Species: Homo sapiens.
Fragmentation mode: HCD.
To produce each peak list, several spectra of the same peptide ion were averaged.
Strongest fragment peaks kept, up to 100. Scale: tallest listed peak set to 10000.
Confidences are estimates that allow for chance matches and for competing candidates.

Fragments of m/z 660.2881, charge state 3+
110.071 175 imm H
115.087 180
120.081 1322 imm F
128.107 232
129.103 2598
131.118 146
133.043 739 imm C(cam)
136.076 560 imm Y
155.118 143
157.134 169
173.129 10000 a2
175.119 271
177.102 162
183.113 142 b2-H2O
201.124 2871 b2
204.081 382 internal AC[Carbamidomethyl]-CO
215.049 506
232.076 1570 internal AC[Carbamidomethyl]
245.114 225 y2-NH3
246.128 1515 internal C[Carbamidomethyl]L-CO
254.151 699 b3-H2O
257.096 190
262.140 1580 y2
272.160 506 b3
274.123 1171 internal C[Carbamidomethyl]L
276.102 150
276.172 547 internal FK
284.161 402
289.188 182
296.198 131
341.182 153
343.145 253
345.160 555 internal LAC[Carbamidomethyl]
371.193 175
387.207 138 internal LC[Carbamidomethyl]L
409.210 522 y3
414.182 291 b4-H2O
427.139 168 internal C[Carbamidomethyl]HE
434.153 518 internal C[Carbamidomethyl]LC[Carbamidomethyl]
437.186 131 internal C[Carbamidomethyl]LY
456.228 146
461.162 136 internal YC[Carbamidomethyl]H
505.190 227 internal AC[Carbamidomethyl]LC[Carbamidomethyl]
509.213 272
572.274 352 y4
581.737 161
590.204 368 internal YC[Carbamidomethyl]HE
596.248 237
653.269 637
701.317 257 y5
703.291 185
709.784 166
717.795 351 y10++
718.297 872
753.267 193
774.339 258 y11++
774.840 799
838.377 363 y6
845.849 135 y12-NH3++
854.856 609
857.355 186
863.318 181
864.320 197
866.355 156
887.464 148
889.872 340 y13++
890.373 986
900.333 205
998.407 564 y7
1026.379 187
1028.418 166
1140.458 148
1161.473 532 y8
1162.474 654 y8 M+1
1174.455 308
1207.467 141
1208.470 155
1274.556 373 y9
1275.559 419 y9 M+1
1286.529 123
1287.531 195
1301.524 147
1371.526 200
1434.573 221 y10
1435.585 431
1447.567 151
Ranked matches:
1) SLAC[Carbamidomethyl]LC[Carbamidomethyl]LYC[Carbamidomethyl]HEYFKD: near certain, 99%
PTMs: carbamidomethylation on C4, carbamidomethylation on C6 and carbamidomethylation on C9
Intensity explained: 68%
Protein match: Protein S100-A3 (S100A3, P33764)
Species: Homo sapiens
Order not shown by the fragments: S1-L2, K14-D15